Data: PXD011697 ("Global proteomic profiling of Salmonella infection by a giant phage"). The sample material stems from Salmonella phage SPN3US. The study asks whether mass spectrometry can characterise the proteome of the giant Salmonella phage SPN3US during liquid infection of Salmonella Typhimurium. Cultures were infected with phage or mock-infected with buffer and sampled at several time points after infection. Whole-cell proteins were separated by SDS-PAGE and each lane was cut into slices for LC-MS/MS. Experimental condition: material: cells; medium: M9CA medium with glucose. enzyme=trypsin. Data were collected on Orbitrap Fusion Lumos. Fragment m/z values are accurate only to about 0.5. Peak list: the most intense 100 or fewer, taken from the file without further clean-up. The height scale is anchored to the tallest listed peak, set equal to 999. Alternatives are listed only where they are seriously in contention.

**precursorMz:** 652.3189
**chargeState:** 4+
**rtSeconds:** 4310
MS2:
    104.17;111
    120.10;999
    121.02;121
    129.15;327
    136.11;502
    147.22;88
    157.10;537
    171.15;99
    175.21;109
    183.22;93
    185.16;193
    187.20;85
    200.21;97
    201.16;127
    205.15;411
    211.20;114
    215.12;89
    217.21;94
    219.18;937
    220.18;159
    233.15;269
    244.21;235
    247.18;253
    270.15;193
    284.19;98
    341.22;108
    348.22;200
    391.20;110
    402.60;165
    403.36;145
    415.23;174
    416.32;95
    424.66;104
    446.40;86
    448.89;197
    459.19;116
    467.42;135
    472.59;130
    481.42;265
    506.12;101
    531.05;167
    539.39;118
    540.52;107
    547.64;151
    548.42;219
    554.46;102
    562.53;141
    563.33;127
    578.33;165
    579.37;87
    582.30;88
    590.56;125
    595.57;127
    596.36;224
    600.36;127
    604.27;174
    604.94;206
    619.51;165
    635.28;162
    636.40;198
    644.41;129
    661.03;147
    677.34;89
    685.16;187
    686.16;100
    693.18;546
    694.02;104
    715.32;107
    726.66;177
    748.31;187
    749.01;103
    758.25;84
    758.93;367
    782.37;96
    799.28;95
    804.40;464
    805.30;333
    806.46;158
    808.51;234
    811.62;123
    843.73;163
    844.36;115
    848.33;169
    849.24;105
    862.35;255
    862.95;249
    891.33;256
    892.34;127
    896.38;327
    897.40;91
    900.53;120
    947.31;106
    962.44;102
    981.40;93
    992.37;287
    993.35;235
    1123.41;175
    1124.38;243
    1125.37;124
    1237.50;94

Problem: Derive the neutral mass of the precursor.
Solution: The m/z less the proton mass (1.00728), all multiplied by 4, is 2605.246 Da.

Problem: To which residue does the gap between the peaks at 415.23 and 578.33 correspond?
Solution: With a residue mass of 163.06, tyrosine (Y) matches the gap of 163.10.

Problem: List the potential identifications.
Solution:
  FVGPGHSQGINLYLMTSPEYHMK (prob. 99%)

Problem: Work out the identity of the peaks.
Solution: y1 (147.22), y3 (415.23), y4 (578.33), y6 (804.40), y7 (891.33), y8 (992.37), y9 (1123.41), b2 (247.18), b12++ (604.27), y1-H2O (129.15), b10-H2O (962.44), a2 (219.18), imm(M) (104.17), imm(F) (120.10), imm(Y) (136.11), y7 isotope (892.34)

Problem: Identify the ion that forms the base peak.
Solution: mz=120.10; ion=imm(F); description=the immonium ion of phenylalanine

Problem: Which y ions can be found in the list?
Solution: y1, y3, y4, y6, y7, y8 and y9.

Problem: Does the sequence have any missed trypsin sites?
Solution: Zero missed sites.

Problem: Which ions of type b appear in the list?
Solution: b2 and b12.